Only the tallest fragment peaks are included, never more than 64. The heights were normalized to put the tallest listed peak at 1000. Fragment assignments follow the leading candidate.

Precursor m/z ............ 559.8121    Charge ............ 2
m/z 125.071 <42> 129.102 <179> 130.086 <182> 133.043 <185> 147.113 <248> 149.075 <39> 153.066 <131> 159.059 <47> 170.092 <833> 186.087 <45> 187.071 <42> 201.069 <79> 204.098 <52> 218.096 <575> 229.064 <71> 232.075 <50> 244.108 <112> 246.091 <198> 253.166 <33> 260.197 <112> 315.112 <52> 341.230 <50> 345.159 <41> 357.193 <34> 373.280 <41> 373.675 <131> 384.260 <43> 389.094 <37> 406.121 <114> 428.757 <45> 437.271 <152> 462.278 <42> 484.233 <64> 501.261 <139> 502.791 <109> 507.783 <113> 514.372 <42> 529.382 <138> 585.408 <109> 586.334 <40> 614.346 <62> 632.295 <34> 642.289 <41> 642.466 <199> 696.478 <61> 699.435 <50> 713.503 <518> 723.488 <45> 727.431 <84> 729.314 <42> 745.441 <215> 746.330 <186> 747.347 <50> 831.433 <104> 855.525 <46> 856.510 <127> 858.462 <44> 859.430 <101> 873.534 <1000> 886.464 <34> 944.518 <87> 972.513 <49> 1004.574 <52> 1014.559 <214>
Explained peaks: {"147.113": "y1", "260.197": "y2", "373.280": "y3", "529.382": "y4", "642.466": "y5", "713.503": "y6", "873.534": "y7", "437.271": "y7(2+)", "1004.574": "y8", "502.791": "y8(2+)", "246.091": "b2", "406.121": "b3", "373.675": "b6(2+)", "859.430": "b7", "972.513": "b8", "129.102": "y1-H2O", "130.086": "y1-NH3", "696.478": "y6-NH3", "856.510": "y7-NH3", "428.757": "y7-NH3(2+)", "229.064": "b2-NH3", "389.094": "b3-NH3", "729.314": "b6-NH3", "218.096": "a2", "831.433": "a7", "944.518": "a8", "232.075": "int(C[Carbamidomethyl]A)", "341.230": "int(ALR)", "345.159": "int(C[Carbamidomethyl]AL)", "501.261": "int(C[Carbamidomethyl]ALR)", "133.043": "imm. C(cam)"}
What it could be:
* NMC[Carbamidomethyl]ALRILK 99%
Mods: carbamidomethylation on C3; Theoretical neutral mass: 1117.6100 Da; Measured neutral mass: 1117.610 Da

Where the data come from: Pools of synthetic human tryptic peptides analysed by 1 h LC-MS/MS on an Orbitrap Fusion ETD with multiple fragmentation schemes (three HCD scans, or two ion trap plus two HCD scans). The sample: run type: standard. Precursors were fragmented using HCD. Sample: chemically synthesised peptides.